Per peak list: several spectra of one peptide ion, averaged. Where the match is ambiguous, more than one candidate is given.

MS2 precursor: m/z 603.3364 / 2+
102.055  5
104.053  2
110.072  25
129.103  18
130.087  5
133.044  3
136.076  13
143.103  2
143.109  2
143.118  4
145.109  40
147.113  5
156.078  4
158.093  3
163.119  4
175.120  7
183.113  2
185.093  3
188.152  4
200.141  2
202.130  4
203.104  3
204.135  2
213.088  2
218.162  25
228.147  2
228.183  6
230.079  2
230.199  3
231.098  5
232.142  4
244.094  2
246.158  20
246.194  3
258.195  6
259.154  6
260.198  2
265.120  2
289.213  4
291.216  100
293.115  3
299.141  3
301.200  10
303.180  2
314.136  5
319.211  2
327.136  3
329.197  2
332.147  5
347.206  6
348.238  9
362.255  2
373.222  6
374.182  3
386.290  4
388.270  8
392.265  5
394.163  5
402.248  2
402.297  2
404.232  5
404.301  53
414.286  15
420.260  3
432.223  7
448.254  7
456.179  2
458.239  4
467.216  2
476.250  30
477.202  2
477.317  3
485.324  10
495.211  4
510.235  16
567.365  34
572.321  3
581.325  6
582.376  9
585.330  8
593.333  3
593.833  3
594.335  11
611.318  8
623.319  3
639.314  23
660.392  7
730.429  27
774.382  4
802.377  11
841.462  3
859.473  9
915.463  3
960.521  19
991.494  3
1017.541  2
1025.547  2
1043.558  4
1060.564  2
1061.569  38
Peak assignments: 291.216 y1 +K[iTRAQ4plex] | 404.301 y2 +L | 567.365 y3 +Y | 730.429 y4 +Y | 859.473 y5 +E | 960.521 y6 +T | 246.158 b1 +[iTRAQ4plex]-T | 347.206 b2 +T | 476.250 b3 +E | 639.314 b4 +Y | 802.377 b5 +Y | 915.463 b6 +L | 386.290 y2-H2O | 841.462 y5-H2O | 329.197 b2-H2O | 458.239 b3-H2O | 218.162 a1 | 319.211 a2 | 448.254 a3 | 611.318 a4 | 774.382 a5 | 594.335 parent-H2O++ | 203.104 int. TE-CO | 213.088 int. TE-H2O | 231.098 int. TE | 265.120 int. EY-CO | 293.115 int. EY | 299.141 int. YY-CO | 327.136 int. YY | 394.163 int. TEY | 456.179 int. EYY | 102.055 imm E | 136.076 imm Y | 145.109 tag ion
Top candidate: [iTRAQ4plex]-TTEYYLK[iTRAQ4plex] 0.99
Theoretical neutral mass: 1204.6583 Da
Backbone bonds with an ion: 6 of 6
Protein: High molecular weight rhoptry protein 2 (RhopH2, C0H571)
Protein positions: 495-501
Organism: Plasmodium falciparum
Stretches of unproven order: none

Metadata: Material from Plasmodium falciparum was analysed. The fragmentation method was HCD.